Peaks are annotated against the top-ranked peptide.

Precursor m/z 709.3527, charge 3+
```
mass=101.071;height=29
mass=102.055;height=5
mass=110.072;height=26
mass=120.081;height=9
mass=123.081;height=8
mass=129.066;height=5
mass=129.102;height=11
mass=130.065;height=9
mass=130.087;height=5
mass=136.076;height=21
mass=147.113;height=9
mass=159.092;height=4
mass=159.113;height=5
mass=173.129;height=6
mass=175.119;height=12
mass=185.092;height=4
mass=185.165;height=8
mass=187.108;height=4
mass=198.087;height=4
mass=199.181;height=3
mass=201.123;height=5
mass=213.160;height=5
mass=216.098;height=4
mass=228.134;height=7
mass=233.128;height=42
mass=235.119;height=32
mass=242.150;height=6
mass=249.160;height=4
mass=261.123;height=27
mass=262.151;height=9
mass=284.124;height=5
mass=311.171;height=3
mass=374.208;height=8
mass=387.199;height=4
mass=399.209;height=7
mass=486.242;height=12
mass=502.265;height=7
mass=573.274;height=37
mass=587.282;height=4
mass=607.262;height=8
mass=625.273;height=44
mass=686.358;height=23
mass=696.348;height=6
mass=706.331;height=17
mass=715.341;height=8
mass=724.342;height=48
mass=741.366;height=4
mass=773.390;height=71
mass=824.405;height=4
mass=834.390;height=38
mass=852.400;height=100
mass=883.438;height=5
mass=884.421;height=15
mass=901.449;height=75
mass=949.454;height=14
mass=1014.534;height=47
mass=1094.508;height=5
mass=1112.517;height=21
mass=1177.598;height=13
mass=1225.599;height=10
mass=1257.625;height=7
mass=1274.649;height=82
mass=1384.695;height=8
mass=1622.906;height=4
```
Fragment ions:
mz,ion
101.071,immonium Q
110.072,immonium H
120.081,immonium F
136.076,immonium Y
173.129,SL-CO internal
175.119,y1
198.087,QS-H2O internal
201.123,SL internal
216.098,QS internal
228.134,VQ internal
233.128,PY-CO internal
235.119,b2
242.150,LQ internal
261.123,PY internal
262.151,y2
284.124,PAD internal
374.208,PYL internal
387.199,y7++
399.209,y3
486.242,y4
502.265,QPYL internal
573.274,y5
587.282,PADFGV internal
607.262,b6-H2O
625.273,b6
686.358,y6
696.348,a7
706.331,b7-H2O
724.342,b7
773.390,y7
824.405,a8
834.390,b8-H2O
852.400,b8
883.438,y8-H2O
884.421,y8-NH3
901.449,y8
949.454,b9
1014.534,y9
1094.508,b10-H2O
1112.517,b10
1177.598,y10
1225.599,b11
1257.625,y11-NH3
1274.649,y11
1384.695,y12-H2O
Candidate: HPADFGVQPYLQSLSSHSR (high, 99%)
Intensity explained: 90%
Bonds covered: 14 of 18
Neutral mass: 2125.036 Da

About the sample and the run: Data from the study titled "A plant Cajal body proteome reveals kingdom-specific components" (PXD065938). Organism of origin: Nicotiana benthamiana. Conditions of this sample: material: leaf; extract: streptavidin-enriched biotinylated proteins; treatment: biotin labelling; method: Q Exactive HF, top7; pooled peak list. Protease: trypsin. Fragments with a clear isotope pattern were recalculated as singly charged ions.